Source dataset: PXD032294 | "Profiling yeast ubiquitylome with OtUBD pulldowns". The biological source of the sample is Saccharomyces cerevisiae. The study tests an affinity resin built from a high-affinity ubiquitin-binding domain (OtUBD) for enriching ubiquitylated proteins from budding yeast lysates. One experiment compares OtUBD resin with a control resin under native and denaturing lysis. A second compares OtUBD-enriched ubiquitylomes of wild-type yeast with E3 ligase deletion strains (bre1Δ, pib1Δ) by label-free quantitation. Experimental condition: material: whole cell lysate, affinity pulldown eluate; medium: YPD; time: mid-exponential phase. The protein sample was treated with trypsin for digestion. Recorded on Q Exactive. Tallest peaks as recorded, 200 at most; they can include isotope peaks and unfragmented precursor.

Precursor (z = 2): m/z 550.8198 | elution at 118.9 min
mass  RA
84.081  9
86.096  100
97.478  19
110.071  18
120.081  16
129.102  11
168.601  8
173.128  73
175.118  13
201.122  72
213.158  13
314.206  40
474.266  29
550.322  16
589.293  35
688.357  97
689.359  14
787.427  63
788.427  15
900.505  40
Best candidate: SLLVVDELGR
ID confidence: almost certain, 99%
Elemental formula: C48H85N13O16
Theoretical neutral mass: 1099.6237 Da
Backbone bonds with an ion: 6 of 9
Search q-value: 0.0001
Protein match: DNA mismatch repair protein MSH6 (MSH6, Q03834)
Taxon: Saccharomyces cerevisiae
Order not shown by the fragments: S1-L2, E7-G9
Fragment matches: 86.10 = imm(L/I), 173.13 = a2, 175.12 = y1, 201.12 = b2, 213.16 = internal LV, 314.21 = b3, 474.27 = y4, 589.29 = y5, 688.36 = y6, 689.36 = y6 M+1, 787.43 = y7, 788.43 = y7 M+1, 900.51 = y8